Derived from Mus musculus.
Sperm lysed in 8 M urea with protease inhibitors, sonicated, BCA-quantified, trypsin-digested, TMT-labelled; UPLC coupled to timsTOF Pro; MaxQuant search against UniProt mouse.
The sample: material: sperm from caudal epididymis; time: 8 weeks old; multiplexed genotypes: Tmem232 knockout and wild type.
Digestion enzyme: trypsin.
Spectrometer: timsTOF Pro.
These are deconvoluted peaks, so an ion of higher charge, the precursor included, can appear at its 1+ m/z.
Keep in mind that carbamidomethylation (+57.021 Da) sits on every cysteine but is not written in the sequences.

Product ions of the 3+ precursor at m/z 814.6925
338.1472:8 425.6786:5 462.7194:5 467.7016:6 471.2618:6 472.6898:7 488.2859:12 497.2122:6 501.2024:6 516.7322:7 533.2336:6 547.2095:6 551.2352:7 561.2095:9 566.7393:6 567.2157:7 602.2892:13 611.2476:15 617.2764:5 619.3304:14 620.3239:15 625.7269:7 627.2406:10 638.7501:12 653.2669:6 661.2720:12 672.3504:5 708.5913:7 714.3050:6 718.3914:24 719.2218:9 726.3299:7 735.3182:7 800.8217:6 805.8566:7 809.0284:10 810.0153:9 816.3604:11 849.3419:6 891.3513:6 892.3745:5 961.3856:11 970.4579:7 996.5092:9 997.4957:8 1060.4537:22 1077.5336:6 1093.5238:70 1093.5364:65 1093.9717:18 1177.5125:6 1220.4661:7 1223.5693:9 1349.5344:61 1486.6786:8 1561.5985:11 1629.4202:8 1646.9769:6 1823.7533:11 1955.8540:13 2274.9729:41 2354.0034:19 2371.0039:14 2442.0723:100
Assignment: APSACKEGCVCEPDYVMLNNK (confidence 99%)
Formula: C100H160N28O35S4
Precursor error: +3.0 ppm
Backbone bonds with an ion: 11 of 20
Matched peaks: 471.2618 y4-NH3, 472.6898 b9-NH3++, 488.2859 y4, 602.2892 y5-NH3, 619.3304 y5, 718.3914 y6, 726.3299 b7-H2O, 809.0284 precursor-NH3+++, 961.3856 b9, 1060.4537 b10, 1093.5364 y9, 1093.9717 y18++, 1177.5125 y20-NH3++, 1220.4661 b11, 1349.5344 b12, 1561.5985 b14, 1823.7533 b16, 1955.8540 y16, 2354.0034 y20-NH3, 2371.0039 y20